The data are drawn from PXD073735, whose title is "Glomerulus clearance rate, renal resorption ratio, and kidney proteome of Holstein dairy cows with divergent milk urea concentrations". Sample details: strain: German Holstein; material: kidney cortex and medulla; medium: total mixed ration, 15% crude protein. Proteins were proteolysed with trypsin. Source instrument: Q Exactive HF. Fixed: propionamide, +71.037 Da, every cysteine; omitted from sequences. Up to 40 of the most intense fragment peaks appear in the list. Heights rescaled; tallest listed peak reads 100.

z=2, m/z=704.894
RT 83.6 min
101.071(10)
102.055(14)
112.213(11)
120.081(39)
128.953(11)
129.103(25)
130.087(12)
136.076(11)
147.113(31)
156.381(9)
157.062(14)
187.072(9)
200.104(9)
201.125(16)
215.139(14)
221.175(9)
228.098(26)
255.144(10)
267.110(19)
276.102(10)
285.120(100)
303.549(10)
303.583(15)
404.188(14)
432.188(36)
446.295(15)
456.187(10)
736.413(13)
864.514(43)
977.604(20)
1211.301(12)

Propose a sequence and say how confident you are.
[+27.9949]-QAGFIGTFISIVK, probability 90%

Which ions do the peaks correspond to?
101.07 → imm Q
120.08 → imm F
129.10 → y1-H2O
130.09 → y1-NH3
147.11 → y1
157.06 → b1
200.10 → a2
201.13 → internal IS
228.10 → b2
267.11 → b3-H2O
285.12 → b3
432.19 → b4
446.30 → y4
864.51 → y8
977.60 → y9

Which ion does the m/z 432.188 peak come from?
Assignment for m/z 432.188: b4, i.e. the first 4 residues (QAGF), charge 1+.